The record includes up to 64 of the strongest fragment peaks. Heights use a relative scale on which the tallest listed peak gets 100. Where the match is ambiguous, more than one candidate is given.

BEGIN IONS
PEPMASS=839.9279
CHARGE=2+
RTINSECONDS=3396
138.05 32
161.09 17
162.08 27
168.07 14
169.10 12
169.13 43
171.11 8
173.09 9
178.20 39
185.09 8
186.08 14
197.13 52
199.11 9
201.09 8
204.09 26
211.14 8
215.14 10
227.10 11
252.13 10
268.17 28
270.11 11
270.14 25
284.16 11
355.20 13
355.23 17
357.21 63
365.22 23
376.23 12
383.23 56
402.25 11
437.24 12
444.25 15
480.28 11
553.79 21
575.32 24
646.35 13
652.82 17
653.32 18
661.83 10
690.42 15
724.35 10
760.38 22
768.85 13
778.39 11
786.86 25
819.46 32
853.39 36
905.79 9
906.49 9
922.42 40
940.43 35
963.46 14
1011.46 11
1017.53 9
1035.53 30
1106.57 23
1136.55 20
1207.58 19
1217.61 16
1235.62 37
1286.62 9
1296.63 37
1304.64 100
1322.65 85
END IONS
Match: APTLPPLESEAESPVAA
Chance of being right: 0.99
PTMs: none
Elemental formula: C74H119N17O27
Calculated mass: 1677.8461 Da
Precursor error: -2.9 ppm
Matched intensity: 61%
From protein: Small ribosomal subunit protein uS17c (LOC112277548, A0A2K1L7Z0)
Taxon: Physcomitrium patens
Observed mass: 1677.841 Da
Residues whose order the peaks leave open: A1-P2, P6-L7, P14-V15
Assigned peaks:
mz,ion
161.09,y2
357.21,y4
444.25,y5
1296.63,y13
169.10,b2
270.14,b3
383.23,b4
480.28,b5
690.42,b7
819.46,b8
906.49,b9
1035.53,b10
1106.57,b11
1235.62,b12
1322.65,b13
252.13,b3-H2O
365.22,b4-H2O
1017.53,b10-H2O
1217.61,b12-H2O
1304.64,b13-H2O
355.23,a4
169.13,internal PV-CO
171.11,internal VA
173.09,internal EA-CO
185.09,internal SP
197.13,internal PV
199.11,internal PT
201.09,internal EA
211.14,internal LP
215.14,internal TL
268.17,internal PVA
284.16,internal SPV
355.20,internal SPVA
437.24,internal PPLE
653.32,internal PPLESE

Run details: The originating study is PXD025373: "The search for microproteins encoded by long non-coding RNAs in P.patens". Sample species: Physcomitrium patens. Was there a digestion step? No, the peptides were measured without protease treatment. Measured on Q Exactive HF (HCD).